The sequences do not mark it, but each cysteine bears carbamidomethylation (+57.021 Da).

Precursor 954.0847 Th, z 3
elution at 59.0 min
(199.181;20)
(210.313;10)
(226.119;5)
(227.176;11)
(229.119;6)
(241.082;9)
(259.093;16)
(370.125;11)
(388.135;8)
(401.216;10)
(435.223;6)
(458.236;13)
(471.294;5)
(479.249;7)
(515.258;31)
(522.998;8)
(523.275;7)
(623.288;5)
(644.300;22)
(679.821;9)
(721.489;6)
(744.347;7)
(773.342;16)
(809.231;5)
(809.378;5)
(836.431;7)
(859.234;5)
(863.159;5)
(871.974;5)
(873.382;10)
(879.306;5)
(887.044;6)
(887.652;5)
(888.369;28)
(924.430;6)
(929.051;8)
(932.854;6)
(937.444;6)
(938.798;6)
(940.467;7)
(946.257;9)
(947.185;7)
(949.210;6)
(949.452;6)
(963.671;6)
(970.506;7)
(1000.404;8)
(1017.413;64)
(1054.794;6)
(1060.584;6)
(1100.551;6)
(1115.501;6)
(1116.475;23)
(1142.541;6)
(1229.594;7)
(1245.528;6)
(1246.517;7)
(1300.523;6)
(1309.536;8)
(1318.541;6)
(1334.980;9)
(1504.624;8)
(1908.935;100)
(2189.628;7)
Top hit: ILEDLKEEEEEEEEVEDEEGGPRE
Assignment confidence: strong
Competing matches: nothing close
PTMs: none; Molecular formula: C117H182N28O55; Calculated mass: 2859.2305 Da; Backbone bonds with an ion: 11 of 23; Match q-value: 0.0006; Source protein: Shiftless antiviral inhibitor of ribosomal frameshifting protein (SHFL, Q9NUL5); Protein's organism: Homo sapiens; Neutral mass: 2859.232 Da
Peak annotations: 401.216 -> y3, 458.236 -> y4, 515.258 -> y5, 644.300 -> y6, 773.342 -> y7, 888.369 -> y8, 1017.413 -> y9, 1116.475 -> y10, 1245.528 -> y11, 227.176 -> b2, 970.506 -> b8, 199.181 -> a2, 370.125 -> internal EEE-H2O, 388.135 -> internal EEE

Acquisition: The sample was obtained from Homo sapiens. Recorded for this sample: strain: Fibro-iPSC; material: cells; treatment: untreated; extract: MHC class I immunoprecipitation (W6/32). Sample preparation did not include digestion with a protease. The mass spectrometer used for acquisition was Q Exactive HF.